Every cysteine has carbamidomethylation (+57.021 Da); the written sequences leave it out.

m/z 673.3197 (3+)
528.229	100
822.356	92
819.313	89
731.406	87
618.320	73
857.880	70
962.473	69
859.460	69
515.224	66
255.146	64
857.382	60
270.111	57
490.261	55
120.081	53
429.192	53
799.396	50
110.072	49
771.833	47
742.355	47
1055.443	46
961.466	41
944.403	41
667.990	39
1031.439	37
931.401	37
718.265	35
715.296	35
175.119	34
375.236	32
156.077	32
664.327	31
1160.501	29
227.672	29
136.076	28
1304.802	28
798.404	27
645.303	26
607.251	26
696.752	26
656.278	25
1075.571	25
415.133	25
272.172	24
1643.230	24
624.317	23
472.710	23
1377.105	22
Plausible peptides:
- REDNLNDSSQQLQDSLR	near certain
Modified residues: none
Chemical formula: C79H132N28O34
Theoretical neutral mass: 2016.9461 Da
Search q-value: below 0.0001
Source protein: ELKS/Rab6-interacting/CAST family member 1 (ERC1, Q8IUD2)
Position in protein: 817-833
Organism: Homo sapiens
Order not fixed by the main ion series: R1-N4, L5-N6, S15-L16
Interpreted peaks: y1 = 175.12 | y3 = 375.24 | b7^2+ = 429.19 | b8^2+ = 472.71 | y4 = 490.26 | b4 = 515.22 | y5 = 618.32 | y6 = 731.41 | b6 = 742.36 | b14^2+ = 822.36 | b7 = 857.38 | y7 = 859.46 | b8 = 944.40 | b9 = 1031.44

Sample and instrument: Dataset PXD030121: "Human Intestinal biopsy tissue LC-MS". This one is from Homo sapiens. Sample details: material: colon biopsy tissue; clinical group: severe ulcerative colitis; treatment: none (no infliximab history). The sample was digested using trypsin. Instrument: Orbitrap Exploris 480 (fragmentation by HCD).